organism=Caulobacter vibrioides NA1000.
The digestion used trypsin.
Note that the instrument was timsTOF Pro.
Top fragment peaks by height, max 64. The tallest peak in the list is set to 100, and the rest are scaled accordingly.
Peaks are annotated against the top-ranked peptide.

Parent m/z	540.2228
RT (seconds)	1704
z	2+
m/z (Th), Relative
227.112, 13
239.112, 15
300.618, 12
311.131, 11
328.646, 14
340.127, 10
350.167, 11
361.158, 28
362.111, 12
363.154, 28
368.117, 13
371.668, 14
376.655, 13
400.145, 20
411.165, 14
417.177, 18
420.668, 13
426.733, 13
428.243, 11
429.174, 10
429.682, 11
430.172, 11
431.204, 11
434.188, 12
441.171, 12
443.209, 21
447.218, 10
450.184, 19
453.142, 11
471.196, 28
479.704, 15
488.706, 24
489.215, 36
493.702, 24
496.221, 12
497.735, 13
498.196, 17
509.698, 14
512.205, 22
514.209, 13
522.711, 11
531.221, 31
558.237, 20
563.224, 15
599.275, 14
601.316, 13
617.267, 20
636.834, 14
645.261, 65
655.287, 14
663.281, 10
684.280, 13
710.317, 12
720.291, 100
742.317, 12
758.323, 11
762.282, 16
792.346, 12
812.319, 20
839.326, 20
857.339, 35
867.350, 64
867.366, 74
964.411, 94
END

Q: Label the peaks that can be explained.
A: y6 (663.281); y7 (720.291); y8 (867.366); y8^2 (434.188); y9 (964.411); b4 (417.177); b6 (655.287); b8 (857.339); b8^2 (429.174); y6-18 (645.261); b7-18^2 (376.655); b8-18 (839.326); b9-18^2 (493.702); precursor-18^2 (531.221); int HDS (340.127); int GTHD (411.165); int THDS (441.171)

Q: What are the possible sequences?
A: DPFGTHDSFG
Match probability: 0.99